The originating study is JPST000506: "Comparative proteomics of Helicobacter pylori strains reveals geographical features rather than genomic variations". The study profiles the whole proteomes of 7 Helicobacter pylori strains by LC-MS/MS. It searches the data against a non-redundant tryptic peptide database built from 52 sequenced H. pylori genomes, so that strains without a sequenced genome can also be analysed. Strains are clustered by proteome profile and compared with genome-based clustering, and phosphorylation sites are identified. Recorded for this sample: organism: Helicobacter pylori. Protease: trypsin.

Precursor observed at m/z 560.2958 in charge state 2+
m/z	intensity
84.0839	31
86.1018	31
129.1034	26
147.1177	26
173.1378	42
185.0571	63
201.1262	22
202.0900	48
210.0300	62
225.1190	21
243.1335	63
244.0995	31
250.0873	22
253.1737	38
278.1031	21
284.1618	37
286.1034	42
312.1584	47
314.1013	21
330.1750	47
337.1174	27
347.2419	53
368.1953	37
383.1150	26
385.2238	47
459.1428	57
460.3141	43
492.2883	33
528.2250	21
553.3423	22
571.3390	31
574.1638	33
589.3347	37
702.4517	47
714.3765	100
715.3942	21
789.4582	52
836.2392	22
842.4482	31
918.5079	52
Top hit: SNESLELSLK (prob. 0.99)
Molecular formula: C47H82N12O19; Precursor mass error: -4.3 ppm; Explained intensity: 41%; Bonds covered: 7 of 9; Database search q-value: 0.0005; Source protein: Diaminopimelate epimerase (dapF, O25290); Taxon: Helicobacter pylori; Order not fixed by the main ion series: S1-N2, S8-L9
Peaks accounted for: imm(K-NH3) (84.0839), y1-H2O (129.1034), y1 (147.1177), b2-NH3 (185.0571), b2 (202.0900), internal-ESL-H2O (312.1584), b3-NH3 (314.1013), internal-ESL (330.1750), y3 (347.2419), y4 (460.3141), y5-H2O (571.3390), y5 (589.3347), y6 (702.4517), y7 (789.4582), y8 (918.5079)